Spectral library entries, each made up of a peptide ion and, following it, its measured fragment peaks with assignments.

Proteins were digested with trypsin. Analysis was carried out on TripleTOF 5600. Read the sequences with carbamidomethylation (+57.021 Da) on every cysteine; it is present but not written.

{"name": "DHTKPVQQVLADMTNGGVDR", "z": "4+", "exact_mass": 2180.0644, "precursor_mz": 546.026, "x": [104.054, 110.071, 158.094, 169.132, 172.072, 175.120, 215.099, 219.082, 225.100, 232.130, 235.081, 236.068, 239.112, 240.097, 253.092, 255.108, 273.116, 285.123, 290.144, 300.156, 313.117, 325.192, 336.128, 354.142, 389.218, 436.219, 446.238, 453.246, 459.239, 464.234, 482.250, 503.265, 508.279, 513.245, 542.037, 575.263, 582.267, 583.242, 593.274, 600.272, 609.333, 617.304, 628.276, 678.353, 683.314, 692.386, 700.336, 701.328, 718.348, 736.454, 806.414, 831.350, 892.503, 916.450, 934.479, 1018.464, 1033.528, 1033.553, 1080.611, 1146.640, 1314.668, 1332.704, 1332.715, 1464.750], "I": [19, 13, 9, 18, 6, 35, 6, 6, 12, 7, 6, 6, 6, 9, 71, 6, 13, 6, 26, 11, 9, 17, 20, 25, 15, 6, 34, 17, 6, 11, 7, 96, 9, 7, 6, 9, 7, 8, 21, 47, 7, 100, 7, 6, 7, 10, 6, 54, 33, 5, 9, 7, 11, 5, 10, 6, 5, 22, 7, 20, 7, 43, 6, 7], "ion": ["immonium M", "immonium H", "y1-NH3", "", "int(NG)", "y1", "", "", "a2", "", "b2-H2O", "", "", "", "b2", "", "y2-NH3", "", "y2", "int(LAD)", "", "", "b3-H2O", "b3", "y3", "", "y4", "int(PVQQ)", "", "b4-H2O", "", "y5", "b9-H2O++", "", "", "", "", "", "", "y6-NH3", "b11++", "y6", "", "b6", "", "", "y7-H2O", "y7-NH3", "y7", "", "b7", "", "", "b8-H2O", "b8", "", "y19++", "b9", "", "b10", "b12-H2O", "b12", "", ""]}
Certainty: confident

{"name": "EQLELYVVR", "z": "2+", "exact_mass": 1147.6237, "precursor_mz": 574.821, "x": [120.083, 129.066, 136.076, 175.120, 178.069, 195.077, 201.127, 235.142, 240.099, 243.133, 274.188, 277.134, 299.135, 308.160, 325.186, 353.176, 371.189, 373.264, 376.211, 388.194, 406.205, 482.236, 502.167, 536.316, 595.318, 649.408, 758.390, 760.439, 778.441, 873.507, 891.526, 1016.497, 1109.418, 1138.477, 1178.551, 1515.638, 1954.767], "I": [11, 17, 17, 23, 11, 11, 11, 28, 40, 29, 29, 11, 11, 11, 17, 40, 17, 40, 11, 11, 11, 23, 11, 100, 28, 86, 23, 17, 68, 17, 91, 6, 6, 6, 6, 7, 6], "ion": ["", "", "immonium Y", "y1", "", "", "", "", "b2-H2O", "int(LE)", "y2", "", "", "", "", "b3-H2O", "b3", "", "", "", "", "", "", "y4", "b5-H2O", "y5", "", "y6-H2O", "y6", "y7-H2O", "y7", "", "", "", "", "", ""]}
Certainty: confident

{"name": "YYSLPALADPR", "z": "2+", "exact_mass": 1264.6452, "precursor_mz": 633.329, "x": [120.083, 129.072, 136.072, 175.122, 210.095, 213.076, 223.088, 233.129, 255.126, 272.172, 282.176, 284.118, 296.209, 299.133, 327.137, 349.165, 360.195, 396.157, 414.161, 458.237, 468.233, 497.154, 527.254, 561.289, 595.211, 603.337, 739.406, 752.316, 764.324, 852.485, 852.539, 861.436, 895.424, 939.520, 940.493, 976.477, 988.315, 988.364, 994.458, 1079.568, 1229.615, 1456.734, 1566.172, 1574.657, 1613.733, 1687.663, 1791.502, 1852.799, 1879.847, 1974.878], "I": [9, 9, 17, 9, 9, 9, 9, 9, 9, 100, 9, 9, 9, 39, 26, 16, 9, 17, 21, 13, 13, 9, 9, 9, 9, 13, 98, 9, 9, 4, 4, 9, 9, 35, 9, 9, 4, 4, 13, 9, 9, 4, 4, 4, 4, 4, 4, 4, 4, 5], "ion": ["", "", "", "y1", "", "", "", "", "", "y2", "", "", "", "a2", "b2", "", "", "b3-H2O", "b3", "y4", "", "", "b4", "", "", "", "y7", "", "", "y8", "", "b8-H2O", "", "y9", "", "b9-H2O", "", "", "", "", "", "", "", "", "", "", "", "", "", ""]}
Certainty: confident